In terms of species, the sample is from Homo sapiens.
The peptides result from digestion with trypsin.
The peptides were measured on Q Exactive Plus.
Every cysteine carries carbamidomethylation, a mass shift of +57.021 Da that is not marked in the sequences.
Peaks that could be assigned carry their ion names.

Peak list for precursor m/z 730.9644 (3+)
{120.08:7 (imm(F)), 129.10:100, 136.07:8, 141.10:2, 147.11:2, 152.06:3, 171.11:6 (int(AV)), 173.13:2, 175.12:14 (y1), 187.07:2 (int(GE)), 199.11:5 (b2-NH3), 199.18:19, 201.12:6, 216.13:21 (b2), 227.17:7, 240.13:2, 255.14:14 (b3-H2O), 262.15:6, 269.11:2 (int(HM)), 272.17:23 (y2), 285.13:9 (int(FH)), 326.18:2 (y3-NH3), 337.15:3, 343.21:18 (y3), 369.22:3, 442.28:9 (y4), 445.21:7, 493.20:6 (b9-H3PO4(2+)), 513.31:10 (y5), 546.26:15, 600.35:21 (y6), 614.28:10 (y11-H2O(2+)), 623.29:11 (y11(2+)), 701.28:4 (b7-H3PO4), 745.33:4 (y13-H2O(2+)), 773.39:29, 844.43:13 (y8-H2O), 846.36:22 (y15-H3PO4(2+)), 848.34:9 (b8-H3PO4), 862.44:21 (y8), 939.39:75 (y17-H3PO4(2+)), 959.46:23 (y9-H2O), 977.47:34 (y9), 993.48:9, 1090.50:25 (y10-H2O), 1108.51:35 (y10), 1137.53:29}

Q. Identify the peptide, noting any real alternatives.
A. SKGES(ph)DDFHMDFDSAVAPR (firm, 99%)

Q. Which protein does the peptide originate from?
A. DNA topoisomerase 2-alpha (TOP2A, P11388), residues 1491 to 1509.

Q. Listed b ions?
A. b2.